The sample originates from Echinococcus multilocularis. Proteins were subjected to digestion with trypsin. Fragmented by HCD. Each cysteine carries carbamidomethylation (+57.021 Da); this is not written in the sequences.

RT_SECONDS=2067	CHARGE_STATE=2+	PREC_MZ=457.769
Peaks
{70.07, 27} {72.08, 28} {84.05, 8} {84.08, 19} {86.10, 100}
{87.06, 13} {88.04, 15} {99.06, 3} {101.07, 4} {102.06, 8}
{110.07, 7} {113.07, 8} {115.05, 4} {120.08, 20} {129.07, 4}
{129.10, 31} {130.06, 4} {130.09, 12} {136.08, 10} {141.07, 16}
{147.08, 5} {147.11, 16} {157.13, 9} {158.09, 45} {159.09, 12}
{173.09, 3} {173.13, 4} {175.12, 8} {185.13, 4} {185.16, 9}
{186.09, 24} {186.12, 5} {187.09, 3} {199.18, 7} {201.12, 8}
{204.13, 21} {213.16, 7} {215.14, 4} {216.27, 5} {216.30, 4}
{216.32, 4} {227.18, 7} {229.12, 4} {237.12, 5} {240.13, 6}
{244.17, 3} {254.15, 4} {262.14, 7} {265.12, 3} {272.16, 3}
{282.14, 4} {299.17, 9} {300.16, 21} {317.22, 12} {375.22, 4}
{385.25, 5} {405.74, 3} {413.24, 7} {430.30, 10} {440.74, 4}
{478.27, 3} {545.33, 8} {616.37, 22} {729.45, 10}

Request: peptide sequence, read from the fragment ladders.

Neutral mass 913.523 Da (precursor m/z 457.769, 2+).

Starting from water plus a proton (19.018), the y series reads from the C-terminus:
y1 147.11: +128.09 = K
y2 204.13: +57.02 = G
y3 317.22: +113.09 = L/I
y4 430.30: +113.08 = L/I
y5 545.33: +115.03 = D
y6 616.37: +71.04 = A
y7 729.45: +113.08 = L/I
Difference between MH+ and the last y ion: 185.08 = a gap that fits A + N, or G + Q (order open)

Start at 1.007 (a proton) and follow the b series from the N-terminus:
b2 186.09: +185.08 = a gap that fits A + N, or G + Q (order open)
b3 299.17: +113.08 = L/I

That gives <185.08>LADLLGK; these steps do not settle the rest. L = Leu or Ile.

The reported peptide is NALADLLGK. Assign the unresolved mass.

185.08: NA, 185.080 by calculation
Calculated mass 913.523 Da; observed 913.523 Da.

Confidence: 99%
Interpreted peaks:
m/z 86.10: imm L/I
m/z 158.09: a2
m/z 129.10: y1-H2O
m/z 186.09: b2
m/z 616.37: y6
m/z 204.13: y2
m/z 300.16: internal LAD
m/z 84.08: imm K-NH3
m/z 147.11: y1
m/z 88.04: imm D
m/z 87.06: a1
m/z 317.22: y3
m/z 130.09: y1-NH3
m/z 729.45: y7
m/z 430.30: y4
m/z 299.17: b3
m/z 157.13: internal AL-CO
m/z 545.33: y5
m/z 201.12: internal DL-CO
m/z 413.24: internal LADL
m/z 199.18: internal LL-CO
m/z 227.18: internal LL
m/z 186.12: y2-H2O
m/z 229.12: internal DL
m/z 185.13: internal AL
m/z 282.14: b3-NH3